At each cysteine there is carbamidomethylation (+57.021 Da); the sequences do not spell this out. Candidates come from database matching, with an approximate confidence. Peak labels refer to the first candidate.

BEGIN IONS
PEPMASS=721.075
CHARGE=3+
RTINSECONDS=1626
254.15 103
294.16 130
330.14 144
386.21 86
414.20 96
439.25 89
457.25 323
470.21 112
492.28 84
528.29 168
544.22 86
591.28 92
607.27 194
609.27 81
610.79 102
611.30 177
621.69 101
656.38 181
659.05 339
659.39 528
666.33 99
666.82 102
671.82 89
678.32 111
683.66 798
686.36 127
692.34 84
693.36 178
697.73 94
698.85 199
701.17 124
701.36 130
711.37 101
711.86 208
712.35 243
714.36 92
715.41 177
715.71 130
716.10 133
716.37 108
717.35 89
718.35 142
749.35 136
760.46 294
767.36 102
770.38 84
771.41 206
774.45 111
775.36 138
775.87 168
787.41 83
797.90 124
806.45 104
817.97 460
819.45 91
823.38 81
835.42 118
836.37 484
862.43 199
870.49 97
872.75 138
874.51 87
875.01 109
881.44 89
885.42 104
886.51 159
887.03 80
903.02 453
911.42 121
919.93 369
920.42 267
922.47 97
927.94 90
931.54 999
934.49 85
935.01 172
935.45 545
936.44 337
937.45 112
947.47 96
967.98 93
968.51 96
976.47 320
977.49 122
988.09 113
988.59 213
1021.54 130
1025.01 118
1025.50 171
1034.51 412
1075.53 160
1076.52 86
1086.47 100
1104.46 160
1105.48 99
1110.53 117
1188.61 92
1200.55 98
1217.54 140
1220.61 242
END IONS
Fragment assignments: {"457.25": "y4", "528.29": "y5", "656.38": "y6", "771.41": "y7", "386.21": "y7^2", "870.49": "y8", "492.28": "y9^2", "760.46": "y14^2", "817.97": "y15^2", "874.51": "y16^2", "903.02": "y17^2", "931.54": "y18^2", "988.09": "y19^2", "414.20": "b5", "715.41": "precursor-NH3^3", "875.01": "y16^2 isotope", "988.59": "y19^2 isotope"}
Leading candidate: ADLGGIDLRPGLLVDKAPGQR [98%]
Modifications: none | Calculated mass: 2160.2015 Da | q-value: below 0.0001 | Source protein: AsmA family protein (MXAN_0182, Q1DFV8) | Measured neutral mass: 2160.203 Da

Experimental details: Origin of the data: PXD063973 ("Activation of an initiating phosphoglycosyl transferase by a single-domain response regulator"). The biological source of the sample is Myxococcus xanthus DK 1622. Sample conditions: strain: DK1622 background; material: cells. The enzyme used for digestion was trypsin. Peptides were fragmented with HCD and the spectra were recorded on Orbitrap Exploris 480.